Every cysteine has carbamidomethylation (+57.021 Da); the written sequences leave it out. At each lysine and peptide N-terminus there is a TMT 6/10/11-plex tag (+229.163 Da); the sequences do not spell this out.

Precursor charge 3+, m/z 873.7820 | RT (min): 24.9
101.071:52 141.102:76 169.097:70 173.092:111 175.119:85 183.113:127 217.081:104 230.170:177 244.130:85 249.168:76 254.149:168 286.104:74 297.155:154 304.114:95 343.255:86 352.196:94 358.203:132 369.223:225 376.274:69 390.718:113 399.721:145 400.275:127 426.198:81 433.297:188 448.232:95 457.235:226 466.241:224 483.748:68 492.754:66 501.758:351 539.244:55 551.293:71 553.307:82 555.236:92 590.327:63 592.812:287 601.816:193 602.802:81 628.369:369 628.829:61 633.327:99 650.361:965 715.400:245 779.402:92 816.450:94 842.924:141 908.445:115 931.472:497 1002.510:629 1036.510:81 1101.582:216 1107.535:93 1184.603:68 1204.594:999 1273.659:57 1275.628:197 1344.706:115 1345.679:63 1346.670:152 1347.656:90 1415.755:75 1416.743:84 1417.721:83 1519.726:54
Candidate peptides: {"LGPMSTDAVTAAAPAQEEPPSPPR": "confident, 99%"}
Modifications: only the fixed ones
Theoretical neutral mass: 2618.3213 Da
Precursor error: +1.1 ppm
Matched intensity: 69%
Cleavages seen: 20 of 23
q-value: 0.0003
Order taken from the database: P3-M4, P20-S21
Ion assignments:
101.071: imm(Q)
141.102: int. AP-CO
169.097: int. AP
173.092: int. TA
175.119: y1
217.081: int. TD
230.170: whole tag
244.130: int. TAA
286.104: int. STD-H2O
297.155: int. PAQ
304.114: int. STD
343.255: b1
352.196: y3-NH3
369.223: y3
400.275: b2
426.198: int. PAQE
553.307: y5
555.236: int. PAQEE
602.802: y11²⁺
628.369: b4
633.327: y6-NH3
650.361: y6
715.400: b5
779.402: y7
816.450: b6
908.445: y8
931.472: b7
1002.510: b8
1036.510: y9
1101.582: b9
1107.535: y10
1184.603: b10-H2O
1204.594: y11
1273.659: b11
1275.628: y12
1344.706: b12
1346.670: y13
1415.755: b13
1417.721: y14

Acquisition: The sample comes from Gallus gallus. Sample details: strain: specific-pathogen-free chicken; material: bursa of Fabricius; fraction: 8. Digestion of the proteins employed trypsin. Instrument and fragmentation method: Q Exactive Plus, HCD.